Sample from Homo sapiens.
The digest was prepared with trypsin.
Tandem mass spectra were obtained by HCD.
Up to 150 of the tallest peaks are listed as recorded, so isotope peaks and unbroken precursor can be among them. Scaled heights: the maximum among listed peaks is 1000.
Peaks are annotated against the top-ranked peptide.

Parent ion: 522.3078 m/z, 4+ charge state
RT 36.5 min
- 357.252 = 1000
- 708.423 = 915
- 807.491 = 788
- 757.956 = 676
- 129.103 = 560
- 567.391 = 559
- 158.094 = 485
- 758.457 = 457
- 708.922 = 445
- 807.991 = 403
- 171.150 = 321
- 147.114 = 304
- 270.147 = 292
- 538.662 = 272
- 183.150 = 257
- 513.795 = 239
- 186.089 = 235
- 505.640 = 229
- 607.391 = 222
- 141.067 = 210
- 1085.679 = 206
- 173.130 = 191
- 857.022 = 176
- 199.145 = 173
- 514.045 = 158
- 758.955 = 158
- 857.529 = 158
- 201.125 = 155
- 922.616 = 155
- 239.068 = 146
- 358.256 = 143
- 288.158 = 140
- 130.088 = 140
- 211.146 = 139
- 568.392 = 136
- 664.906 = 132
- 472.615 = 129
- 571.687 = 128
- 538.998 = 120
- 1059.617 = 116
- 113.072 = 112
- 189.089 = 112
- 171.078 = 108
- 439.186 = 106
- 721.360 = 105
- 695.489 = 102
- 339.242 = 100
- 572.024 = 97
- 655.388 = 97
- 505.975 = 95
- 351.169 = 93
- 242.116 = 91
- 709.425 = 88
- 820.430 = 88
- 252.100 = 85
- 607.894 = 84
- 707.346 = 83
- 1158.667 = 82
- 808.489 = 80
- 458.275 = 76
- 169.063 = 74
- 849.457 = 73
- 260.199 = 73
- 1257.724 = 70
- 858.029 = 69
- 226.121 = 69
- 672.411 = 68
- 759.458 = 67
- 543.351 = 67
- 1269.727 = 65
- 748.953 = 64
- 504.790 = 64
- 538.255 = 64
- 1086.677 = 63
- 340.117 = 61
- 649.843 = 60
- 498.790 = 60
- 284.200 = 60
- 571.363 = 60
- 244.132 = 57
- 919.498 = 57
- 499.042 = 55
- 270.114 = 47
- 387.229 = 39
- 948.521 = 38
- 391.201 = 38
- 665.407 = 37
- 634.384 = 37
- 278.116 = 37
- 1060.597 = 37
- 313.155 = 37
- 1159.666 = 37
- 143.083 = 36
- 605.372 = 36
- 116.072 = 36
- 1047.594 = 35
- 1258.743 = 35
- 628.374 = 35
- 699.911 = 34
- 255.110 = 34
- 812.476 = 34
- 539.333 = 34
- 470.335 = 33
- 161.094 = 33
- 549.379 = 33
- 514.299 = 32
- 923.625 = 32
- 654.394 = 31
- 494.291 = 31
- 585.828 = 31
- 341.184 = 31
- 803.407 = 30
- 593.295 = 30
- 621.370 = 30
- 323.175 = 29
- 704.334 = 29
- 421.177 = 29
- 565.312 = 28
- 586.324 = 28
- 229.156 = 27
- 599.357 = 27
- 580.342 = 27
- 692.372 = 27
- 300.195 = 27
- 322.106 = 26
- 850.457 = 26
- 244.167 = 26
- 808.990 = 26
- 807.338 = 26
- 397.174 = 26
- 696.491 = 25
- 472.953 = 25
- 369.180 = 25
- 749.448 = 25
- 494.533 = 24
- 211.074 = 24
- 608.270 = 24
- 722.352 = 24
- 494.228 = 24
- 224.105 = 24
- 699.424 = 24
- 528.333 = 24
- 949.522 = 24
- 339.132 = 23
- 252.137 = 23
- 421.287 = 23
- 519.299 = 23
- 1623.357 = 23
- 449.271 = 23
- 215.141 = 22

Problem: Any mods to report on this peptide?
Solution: No modification to report.

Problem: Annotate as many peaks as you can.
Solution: 129.103 -> y1-H2O; 130.088 -> y1-NH3; 147.114 -> y1; 158.094 -> a2; 161.094 -> int(ST-CO); 169.063 -> b2-NH3; 171.078 -> int(ST-H2O); 171.150 -> int(VV-CO); 173.130 -> int(TV-CO); 183.150 -> int(PI-CO); 186.089 -> b2; 189.089 -> int(ST); 199.145 -> int(VV); 201.125 -> int(TV); 211.146 -> int(PI); 244.132 -> int(DK); 255.110 -> b3-H2O; 260.199 -> y2; 270.147 -> int(STV-H2O); 278.116 -> int(YN); 284.200 -> y5^2; 288.158 -> int(STV); 300.195 -> int(TVV); 339.242 -> y3-H2O; 357.252 -> y3; 358.256 -> y3 13C; 387.229 -> int(STVV); 391.201 -> int(YNL); 421.287 -> int(PIPL); 470.335 -> y4; 472.615 -> y12^3; 472.953 -> y12^3 13C; 494.228 -> int(SDKY); 505.640 -> y13^3; 505.975 -> y13^3 13C; 519.299 -> int(KYNL); 538.662 -> y14^3; 538.998 -> y14^3 13C; 539.333 -> y14^3 13C2; 567.391 -> y5; 568.392 -> y5 13C; 571.687 -> y15^3; 572.024 -> y15^3 13C; 605.372 -> y16^3; 607.391 -> y10^2; 607.894 -> y10^2 13C; 634.384 -> y17^3; 664.906 -> y11^2; 665.407 -> y11^2 13C; 695.489 -> y6; 696.491 -> y6 13C; 699.424 -> y12-H2O^2; 699.911 -> y12-NH3^2; 708.423 -> y12^2; 708.922 -> y12^2 13C; 709.425 -> y12^2 13C2; 748.953 -> y13-H2O^2; 757.956 -> y13^2; 758.457 -> y13^2 13C; 758.955 -> y13^2 13C2; 759.458 -> y13^2 13C3; 807.491 -> y14^2; 807.991 -> y14^2 13C; 808.489 -> y14^2 13C2; 808.990 -> y14^2 13C3; 857.022 -> y15^2; 857.529 -> y15^2 13C; 858.029 -> y15^2 13C2; 922.616 -> y8; 923.625 -> y8 13C; 1085.679 -> y9; 1086.677 -> y9 13C

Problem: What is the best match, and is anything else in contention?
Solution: NASTVVVSDKYNLKPIPLK
Confidence in the match: very high

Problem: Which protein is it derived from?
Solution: Serine/threonine-protein phosphatase 1 regulatory subunit 10 (PPP1R10, Q96QC0), residues 226 to 244.

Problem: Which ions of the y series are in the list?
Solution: y1, y2, y3, y4, y5, y6, y8, y9, y10, y11, y12, y13, y14, y15, y16 and y17.

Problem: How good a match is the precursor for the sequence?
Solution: The m/z calculates to 522.3031, so the error is +9.0 ppm.